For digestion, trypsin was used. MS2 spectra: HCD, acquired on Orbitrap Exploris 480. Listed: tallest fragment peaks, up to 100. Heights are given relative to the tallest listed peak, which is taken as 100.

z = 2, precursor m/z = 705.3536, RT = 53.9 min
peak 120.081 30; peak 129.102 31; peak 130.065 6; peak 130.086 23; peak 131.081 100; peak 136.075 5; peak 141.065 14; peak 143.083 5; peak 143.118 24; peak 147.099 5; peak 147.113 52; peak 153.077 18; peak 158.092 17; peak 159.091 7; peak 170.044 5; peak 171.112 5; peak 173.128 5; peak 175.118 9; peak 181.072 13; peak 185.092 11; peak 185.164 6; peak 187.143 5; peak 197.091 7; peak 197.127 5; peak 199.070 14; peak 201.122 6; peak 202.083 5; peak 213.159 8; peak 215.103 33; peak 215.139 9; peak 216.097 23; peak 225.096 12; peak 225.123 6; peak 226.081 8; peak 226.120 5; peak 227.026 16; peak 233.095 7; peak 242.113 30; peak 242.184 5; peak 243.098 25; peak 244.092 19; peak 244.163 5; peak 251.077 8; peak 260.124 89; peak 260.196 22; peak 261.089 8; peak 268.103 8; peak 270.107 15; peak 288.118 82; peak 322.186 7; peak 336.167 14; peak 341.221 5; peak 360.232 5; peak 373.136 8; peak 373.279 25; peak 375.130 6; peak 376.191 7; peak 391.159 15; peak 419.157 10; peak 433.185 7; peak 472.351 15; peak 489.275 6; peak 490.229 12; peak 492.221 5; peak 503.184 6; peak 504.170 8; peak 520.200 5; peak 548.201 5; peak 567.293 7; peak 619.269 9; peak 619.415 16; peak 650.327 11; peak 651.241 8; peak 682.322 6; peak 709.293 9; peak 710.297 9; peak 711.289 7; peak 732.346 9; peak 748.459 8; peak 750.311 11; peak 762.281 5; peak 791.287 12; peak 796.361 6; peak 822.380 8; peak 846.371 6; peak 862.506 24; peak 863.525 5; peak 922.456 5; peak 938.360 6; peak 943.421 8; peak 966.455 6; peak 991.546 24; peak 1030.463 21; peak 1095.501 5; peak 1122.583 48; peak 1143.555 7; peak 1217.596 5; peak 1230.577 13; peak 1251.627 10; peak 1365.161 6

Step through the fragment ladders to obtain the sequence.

The neutral mass is 1408.693 Da for the 2+ precursor at m/z 705.3536.

Series: y; read from: C-terminus; start: water plus a proton (19.018):
y1 147.113: +128.095 = K
y2 260.196: +113.083 = L/I
y3 373.279: +113.083 = L/I
y4 472.351: +99.072 = V
y5 619.415: +147.064 = F
y6 748.459: +129.044 = E
y7 862.506: +114.047 = N
y8 991.546: +129.040 = E
y9 1122.583: +131.037 = M
y10 1251.627: +129.044 = E
From the last y ion up to MH+: 158.07 = T with the terminal +57.02

b-ion ladder, read starting at the N-terminus, from a single proton (1.007):
b2 288.118: +287.111 = a gap (could be T + W, in either order)
b3 419.157: +131.039 = M
b4 548.201: +129.044 = E
b6 791.287: +243.086 = a gap (could be D + Q, or E + N, or G + W, in either order)
b7 938.360: +147.073 = F

The peptide matched here is (+57.02)-TEMENEFVLIK; its mass is calculated as 1408.691 Da. The masses do not tell L from I, so that choice is not read from the ladders.

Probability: 85%
Annotated peaks: {"120.081": "F immonium", "129.102": "y1-H2O", "130.086": "y1-NH3", "131.081": "a1", "147.113": "y1", "185.164": "internal VL-CO", "213.159": "internal VL", "216.097": "internal EN-CO", "226.081": "internal EN-H2O", "233.095": "internal EM-CO", "242.184": "y2-H2O", "244.092": "internal EN", "260.124": "a2", "260.196": "y2", "261.089": "internal EM", "270.107": "b2-H2O", "288.118": "b2", "373.136": "internal ENE", "373.279": "y3", "375.130": "internal MEN", "391.159": "a3", "419.157": "b3", "472.351": "y4", "490.229": "internal NEFV", "520.200": "internal ENEF", "548.201": "b4", "619.415": "y5", "748.459": "y6", "791.287": "b6", "862.506": "y7", "938.360": "b7", "991.546": "y8", "1122.583": "y9", "1251.627": "y10"}